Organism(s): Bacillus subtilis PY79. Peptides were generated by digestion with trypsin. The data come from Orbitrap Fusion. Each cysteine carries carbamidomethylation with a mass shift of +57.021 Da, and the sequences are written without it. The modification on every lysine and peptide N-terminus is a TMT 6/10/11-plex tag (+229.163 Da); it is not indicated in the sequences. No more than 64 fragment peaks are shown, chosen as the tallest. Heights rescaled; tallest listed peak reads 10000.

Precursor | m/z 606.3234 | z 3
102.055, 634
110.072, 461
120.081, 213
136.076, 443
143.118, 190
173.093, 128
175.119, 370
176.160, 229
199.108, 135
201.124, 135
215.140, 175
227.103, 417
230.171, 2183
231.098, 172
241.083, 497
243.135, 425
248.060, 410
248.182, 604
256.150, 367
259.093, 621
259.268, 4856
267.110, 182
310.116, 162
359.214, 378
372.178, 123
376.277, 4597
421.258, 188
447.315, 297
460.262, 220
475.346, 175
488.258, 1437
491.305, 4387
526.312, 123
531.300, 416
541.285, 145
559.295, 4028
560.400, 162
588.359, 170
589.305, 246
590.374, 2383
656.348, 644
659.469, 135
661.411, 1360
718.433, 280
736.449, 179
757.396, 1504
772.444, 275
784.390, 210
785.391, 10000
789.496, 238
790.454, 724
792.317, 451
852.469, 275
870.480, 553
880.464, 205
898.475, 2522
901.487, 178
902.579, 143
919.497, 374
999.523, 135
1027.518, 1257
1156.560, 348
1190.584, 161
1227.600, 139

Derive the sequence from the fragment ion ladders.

Precursor m/z 606.3234, charge 3+, neutral mass 1815.948 Da.

y series, read from the C-terminus, starting from water plus a proton (19.018):
y1 376.277: +357.259 = K(+229.16)
y2 491.305: +115.028 = D
y3 590.374: +99.069 = V
y4 661.411: +71.037 = A
y5 790.454: +129.043 = E
y6 919.497: +129.043 = E
Taking the last y ion from MH+ leaves 897.46 = a gap, not read here

Series: b; read from: N-terminus; start: a proton (1.007):
b1 359.214: +358.207 = E with the terminal +229.16
b2 488.258: +129.044 = E
b3 559.295: +71.037 = A
b4 656.348: +97.053 = P
b5 785.391: +129.043 = E
b6 898.475: +113.084 = L/I
b7 1027.518: +129.043 = E
b8 1156.560: +129.042 = E
b9 1227.600: +71.040 = A
Beyond the last b ion, up to the whole peptide (MH+, less water): 571.35 = a gap, not read here

Peptide: EEAPEIEEAVDK | calculated mass: 1815.951 Da. These steps cannot tell L from I.

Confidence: 99%
Marked peaks: y1 +K at 376.277, y2 +D at 491.305, y3 +V at 590.374, y4 +A at 661.411, y5 +E at 790.454, y6 +E at 919.497, b1 +E at 359.214, b2 +E at 488.258, b3 +A at 559.295, b4 +P at 656.348, b5 +E at 785.391, b6 +I at 898.475, b7 +E at 1027.518, b8 +E at 1156.560, b9 +A at 1227.600, y5-H2O at 772.444, y6-H2O at 901.487, b3-H2O at 541.285, b6-H2O at 880.464, a2 at 460.262, a3 at 531.300, a5 at 757.396, a6 at 870.480, a7 at 999.523, internal-PE-CO at 199.108, internal-EI-CO at 215.140, internal-PE at 227.103, internal-EE-CO at 231.098, internal-EE-H2O at 241.083, internal-EI at 243.135, internal-EE at 259.093, internal-EIE at 372.178, E immonium at 102.055, whole tag at 230.171